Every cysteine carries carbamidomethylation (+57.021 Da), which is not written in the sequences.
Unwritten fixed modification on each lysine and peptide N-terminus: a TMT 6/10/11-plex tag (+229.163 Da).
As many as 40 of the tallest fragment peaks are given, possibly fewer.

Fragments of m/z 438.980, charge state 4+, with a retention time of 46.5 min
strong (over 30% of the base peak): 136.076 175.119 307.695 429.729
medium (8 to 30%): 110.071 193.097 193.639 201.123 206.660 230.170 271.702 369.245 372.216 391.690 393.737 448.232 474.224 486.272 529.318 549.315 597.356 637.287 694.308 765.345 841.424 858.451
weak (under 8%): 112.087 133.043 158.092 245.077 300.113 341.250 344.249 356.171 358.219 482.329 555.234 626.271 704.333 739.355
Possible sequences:
- RLDEDLAGYCRR (prob. 0.99)
Modifications: only the fixed ones | Elemental formula: C70[13C]4H122N23[15N]O23S | Calculated monoisotopic mass: 1751.8940 Da | Intensity explained: 73% | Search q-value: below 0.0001 | Protein: 2',3'-cyclic-nucleotide 3'-phosphodiesterase (Cnp, P16330) | Measured neutral mass: 1751.891 Da | Order not fixed by the main ion series: L2-D3, G8-R11
Fragment matches:
112.087  immonium R-NH3
133.043  immonium C(cam)
136.076  immonium Y
158.092  y1-NH3
175.119  y1
193.639  b1^2+
230.170  cleaved tag
245.077  internal DE
307.695  b3^2+
356.171  y5^2+
372.216  b4^2+
391.690  y6^2+
429.729  b5^2+
448.232  y7^2+
474.224  y3-NH3
482.329  b2-NH3
486.272  b6^2+
597.356  b3-NH3
637.287  y4-NH3
694.308  y5-NH3
765.345  y6-NH3
841.424  b5-NH3
858.451  b5

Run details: organism=Mus musculus. The sample: strain: C57BL/6J background; material: hippocampus; time: postnatal day 20; extract: total proteome (phospho-enrichment flow-through), high-pH reversed-phase fraction; tmt mix: 5 control and 5 Ndr1/2 double knockout hippocampi; fraction: high-pH fraction 4. Peptides were generated by digestion with trypsin. Fragmentation: HCD; instrument: Orbitrap Eclipse.